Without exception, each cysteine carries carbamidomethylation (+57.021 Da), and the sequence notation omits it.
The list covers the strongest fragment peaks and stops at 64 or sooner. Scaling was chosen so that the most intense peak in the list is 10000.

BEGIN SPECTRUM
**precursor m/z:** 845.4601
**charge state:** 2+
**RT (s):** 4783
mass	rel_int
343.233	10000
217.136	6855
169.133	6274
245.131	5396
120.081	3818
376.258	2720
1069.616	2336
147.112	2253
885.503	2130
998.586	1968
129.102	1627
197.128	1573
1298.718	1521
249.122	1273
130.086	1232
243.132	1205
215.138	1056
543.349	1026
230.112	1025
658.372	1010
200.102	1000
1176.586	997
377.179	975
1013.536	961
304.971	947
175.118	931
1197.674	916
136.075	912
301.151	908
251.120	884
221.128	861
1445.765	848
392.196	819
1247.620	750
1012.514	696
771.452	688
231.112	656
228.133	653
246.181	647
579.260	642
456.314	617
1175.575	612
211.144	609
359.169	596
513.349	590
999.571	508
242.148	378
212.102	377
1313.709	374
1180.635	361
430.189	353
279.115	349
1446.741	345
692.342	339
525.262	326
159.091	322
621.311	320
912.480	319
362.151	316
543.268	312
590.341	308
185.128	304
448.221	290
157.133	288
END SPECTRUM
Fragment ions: [(120.08, "immonium F"), (129.10, "y1-H2O"), (130.09, "y1-NH3"), (147.11, "y1"), (157.13, "internal-AL-CO"), (169.13, "internal-PV-CO"), (185.13, "internal-AL"), (197.13, "internal-PV"), (200.10, "internal-QA"), (211.14, "internal-IP"), (212.10, "internal-TQ-H2O"), (217.14, "a2"), (221.13, "internal-FT-CO"), (228.13, "internal-LN"), (230.11, "internal-TQ"), (231.11, "internal-FT-H2O"), (245.13, "b2"), (246.18, "y2"), (249.12, "internal-FT"), (251.12, "internal-MF-CO"), (279.12, "internal-MF"), (301.15, "internal-TQA"), (343.23, "y3"), (359.17, "internal-FTQ-H2O"), (377.18, "internal-FTQ"), (392.20, "b3"), (430.19, "internal-NLDS"), (456.31, "y4"), (543.35, "y5"), (590.34, "y11-H2O^2"), (621.31, "b5"), (658.37, "y6"), (692.34, "b6"), (771.45, "y7"), (885.50, "y8"), (998.59, "y9"), (1069.62, "y10"), (1180.64, "y11-NH3"), (1197.67, "y11"), (1298.72, "y12")]
Best hit: IMFTQALNLDSIPVK
Estimated confidence: 99%
Runners-up: none
Calculated monoisotopic mass: 1688.9171 Da | Precursor error: -6.8 ppm | Bond coverage: 13 of 14 | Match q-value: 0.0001 | Protein's organism: Mus musculus | Measured neutral mass: 1688.906 Da | Order not shown by the fragments: I1-M2

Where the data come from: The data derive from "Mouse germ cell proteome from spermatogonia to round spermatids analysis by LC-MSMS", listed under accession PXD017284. The sample material stems from Mus musculus. The proteins were cleaved with trypsin. Instrument: Q Exactive HF (fragmentation by HCD).